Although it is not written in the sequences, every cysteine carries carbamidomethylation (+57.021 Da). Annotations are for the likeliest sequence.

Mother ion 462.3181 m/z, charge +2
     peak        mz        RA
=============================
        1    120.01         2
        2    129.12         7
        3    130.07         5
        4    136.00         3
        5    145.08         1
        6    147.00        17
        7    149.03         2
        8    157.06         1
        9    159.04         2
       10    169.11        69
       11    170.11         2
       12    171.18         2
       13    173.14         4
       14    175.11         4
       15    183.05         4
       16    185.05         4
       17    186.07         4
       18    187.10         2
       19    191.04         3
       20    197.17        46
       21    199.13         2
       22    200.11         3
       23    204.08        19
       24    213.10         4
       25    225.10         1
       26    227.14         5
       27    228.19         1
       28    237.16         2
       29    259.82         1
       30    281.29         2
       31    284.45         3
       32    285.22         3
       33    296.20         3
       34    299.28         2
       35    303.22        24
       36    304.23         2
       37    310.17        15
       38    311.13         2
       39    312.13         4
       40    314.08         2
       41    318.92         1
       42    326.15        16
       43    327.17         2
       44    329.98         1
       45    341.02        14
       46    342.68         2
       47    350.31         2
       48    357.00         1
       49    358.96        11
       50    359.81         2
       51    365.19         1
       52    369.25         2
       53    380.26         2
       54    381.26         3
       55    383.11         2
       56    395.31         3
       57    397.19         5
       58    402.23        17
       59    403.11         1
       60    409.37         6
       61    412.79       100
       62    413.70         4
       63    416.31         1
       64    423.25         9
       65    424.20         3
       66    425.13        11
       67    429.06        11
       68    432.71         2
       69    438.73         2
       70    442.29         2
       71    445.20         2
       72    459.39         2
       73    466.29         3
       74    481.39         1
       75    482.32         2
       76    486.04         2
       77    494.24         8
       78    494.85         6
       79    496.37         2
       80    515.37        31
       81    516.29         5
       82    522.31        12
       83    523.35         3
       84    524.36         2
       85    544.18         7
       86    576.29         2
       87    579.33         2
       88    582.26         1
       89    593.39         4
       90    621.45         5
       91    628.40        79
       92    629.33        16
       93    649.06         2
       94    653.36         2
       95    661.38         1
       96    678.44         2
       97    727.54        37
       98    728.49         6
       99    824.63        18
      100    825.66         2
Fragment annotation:
- 147.00: y(1) +K
- 204.08: y(2) +G
- 303.22: y(3) +V
- 402.23: y(4) +V
- 515.37: y(5) +L
- 628.40: y(6) +L
- 727.54: y(7) +V
- 824.63: y(8) +P
- 412.79: y(8)^2
- 197.17: b(2) +VP
- 296.20: b(3) +V
- 409.37: b(4) +L
- 522.31: b(5) +L
- 621.45: b(6) +V
- 129.12: y(1)-18
- 186.07: y(2)-18
- 169.11: a(2)
- 381.26: a(4)
- 593.39: a(6)
- 403.11: y(4) M+1
- 516.29: y(5) M+1
- 523.35: b(5) M+1
- 629.33: y(6) M+1
- 728.49: y(7) M+1
- 825.66: y(8) M+1
Proposed peptide: VPVLLVVGK
Confidence in the match: 99%
Modifications: none | Error: +0.1 ppm | Matched intensity: 67% | Cleavages seen: 8 of 8 | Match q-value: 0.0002 | Source protein: Threonine--tRNA ligase (thrS, A0ABU5LLU4) | Protein positions: 618-626 | Order taken from the database: none

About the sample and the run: Species in the dataset: Rhizobium sp. Leaf68 and Sphingomonas sp. Leaf257. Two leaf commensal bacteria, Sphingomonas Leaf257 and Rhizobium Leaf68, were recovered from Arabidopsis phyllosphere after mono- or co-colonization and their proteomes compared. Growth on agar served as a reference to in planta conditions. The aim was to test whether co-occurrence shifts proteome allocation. The peptides come from proteins digested with trypsin. The fragmentation method was HCD, and the measurements were made on Orbitrap Fusion. Fragment tolerance: 0.5 m/z.